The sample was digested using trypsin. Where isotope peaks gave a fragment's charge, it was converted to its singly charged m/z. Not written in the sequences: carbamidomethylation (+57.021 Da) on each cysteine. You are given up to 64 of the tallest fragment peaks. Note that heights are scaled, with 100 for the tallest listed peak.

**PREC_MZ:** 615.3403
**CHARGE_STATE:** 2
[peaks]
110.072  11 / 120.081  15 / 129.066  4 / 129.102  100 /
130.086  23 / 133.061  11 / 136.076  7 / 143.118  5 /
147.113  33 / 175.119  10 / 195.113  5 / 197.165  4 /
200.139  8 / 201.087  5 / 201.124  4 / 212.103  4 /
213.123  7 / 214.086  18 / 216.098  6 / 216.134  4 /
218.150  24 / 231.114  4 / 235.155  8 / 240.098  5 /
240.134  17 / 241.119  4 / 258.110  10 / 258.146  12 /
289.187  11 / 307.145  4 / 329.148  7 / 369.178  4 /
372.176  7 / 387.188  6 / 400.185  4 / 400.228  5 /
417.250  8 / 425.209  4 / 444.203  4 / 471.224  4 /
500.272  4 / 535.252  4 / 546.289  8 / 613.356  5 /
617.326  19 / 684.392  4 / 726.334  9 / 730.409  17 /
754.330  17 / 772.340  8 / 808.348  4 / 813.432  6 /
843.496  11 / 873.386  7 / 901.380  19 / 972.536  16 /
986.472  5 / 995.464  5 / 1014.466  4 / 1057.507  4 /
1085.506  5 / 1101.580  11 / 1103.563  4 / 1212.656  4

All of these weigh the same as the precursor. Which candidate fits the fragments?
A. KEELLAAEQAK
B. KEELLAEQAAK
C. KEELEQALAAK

B - KEELLAEQAAK. The b and y ion matches total 13 for A, 16 for B and 10 for C.

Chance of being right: 0.99
Annotated peaks:
147.113: y1
218.150: y2
289.187: y3
417.250: y4
546.289: y5
617.326: y6
730.409: y7
843.496: y8
972.536: y9
1101.580: y10
258.146: b2
387.188: b3
500.272: b4
613.356: b5
684.392: b6
813.432: b7
129.102: y1-H2O
130.086: y1-NH3
200.139: y2-H2O
201.124: y2-NH3
240.134: b2-H2O
241.119: b2-NH3
369.178: b3-H2O
329.148: int AEQ
372.176: int EEL
400.185: int AEQA